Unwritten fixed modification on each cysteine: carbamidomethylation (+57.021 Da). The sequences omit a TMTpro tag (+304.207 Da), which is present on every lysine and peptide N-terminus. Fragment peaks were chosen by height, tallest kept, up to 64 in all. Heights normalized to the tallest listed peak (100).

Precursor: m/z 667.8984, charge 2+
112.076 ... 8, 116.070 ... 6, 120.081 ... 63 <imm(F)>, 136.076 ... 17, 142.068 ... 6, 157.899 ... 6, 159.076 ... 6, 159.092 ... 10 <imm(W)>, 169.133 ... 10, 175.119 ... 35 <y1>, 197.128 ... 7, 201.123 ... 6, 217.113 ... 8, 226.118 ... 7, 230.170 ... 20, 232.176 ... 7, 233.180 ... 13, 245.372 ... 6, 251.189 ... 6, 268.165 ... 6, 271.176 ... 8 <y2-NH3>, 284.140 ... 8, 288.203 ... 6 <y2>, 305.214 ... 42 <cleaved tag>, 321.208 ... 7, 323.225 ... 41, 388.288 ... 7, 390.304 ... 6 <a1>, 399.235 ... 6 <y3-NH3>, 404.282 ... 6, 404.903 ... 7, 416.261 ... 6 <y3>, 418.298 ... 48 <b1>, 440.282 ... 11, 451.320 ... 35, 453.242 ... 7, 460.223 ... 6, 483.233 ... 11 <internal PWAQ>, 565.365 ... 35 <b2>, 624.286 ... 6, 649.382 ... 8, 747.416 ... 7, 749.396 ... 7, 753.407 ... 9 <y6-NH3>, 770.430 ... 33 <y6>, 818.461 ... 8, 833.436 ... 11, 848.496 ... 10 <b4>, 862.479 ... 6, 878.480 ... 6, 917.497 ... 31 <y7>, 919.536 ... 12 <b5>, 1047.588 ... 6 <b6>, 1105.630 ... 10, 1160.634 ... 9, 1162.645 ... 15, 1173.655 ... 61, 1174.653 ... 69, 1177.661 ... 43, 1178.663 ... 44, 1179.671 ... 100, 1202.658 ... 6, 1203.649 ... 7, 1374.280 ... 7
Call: LFPWAQIR 99%
Modifications: only the fixed ones | Elemental formula: C59[13C]7H100N14[15N]2O13 | Calculated mass: 1333.7831 Da | Mass error: -0.7 ppm | Share of listed intensity explained: 35% | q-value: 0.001 | From protein: Leucyl-cystinyl aminopeptidase (LNPEP, Q9UIQ6)

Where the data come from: Species sampled: Homo sapiens. Proteins were subjected to digestion with trypsin. These are HCD spectra acquired on Orbitrap Exploris 480.